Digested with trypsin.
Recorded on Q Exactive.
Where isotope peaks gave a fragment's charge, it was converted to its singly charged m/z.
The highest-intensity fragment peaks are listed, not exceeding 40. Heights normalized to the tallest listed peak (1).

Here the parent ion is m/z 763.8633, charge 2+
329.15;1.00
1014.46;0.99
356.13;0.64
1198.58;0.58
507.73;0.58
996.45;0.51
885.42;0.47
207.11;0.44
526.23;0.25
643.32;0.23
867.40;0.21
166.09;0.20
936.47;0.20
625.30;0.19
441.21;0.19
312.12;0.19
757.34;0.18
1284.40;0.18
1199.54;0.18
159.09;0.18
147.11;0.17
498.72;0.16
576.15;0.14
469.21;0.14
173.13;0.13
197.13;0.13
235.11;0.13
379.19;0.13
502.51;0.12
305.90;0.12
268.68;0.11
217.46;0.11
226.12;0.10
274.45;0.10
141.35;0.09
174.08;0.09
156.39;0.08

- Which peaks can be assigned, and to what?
  166.09 [y1] | 329.15 [y2] | 643.32 [b6] | 757.34 [b7] | 885.42 [b8] | 1014.46 [b9] | 1198.58 [b11] | 356.13 [b3-H2O] | 469.21 [b4-H2O] | 526.23 [b5-H2O] | 625.30 [b6-H2O] | 867.40 [b8-H2O] | 996.45 [b9-H2O] | 207.11 [internal-AY-CO] | 235.11 [internal-AY]

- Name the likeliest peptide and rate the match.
  EPM[+15.9949]IGVNQELAYF - 99%

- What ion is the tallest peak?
  m/z 329.15 is identified as y2, representing the last 2 residues (YF), charge 1+.

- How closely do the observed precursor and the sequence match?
  m/z calculated: 763.8634. Resulting error: -0.2 ppm.

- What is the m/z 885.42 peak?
  The ion b8 accounts for m/z 885.42: the first 8 residues (EPMIGVNQ), charge 1+.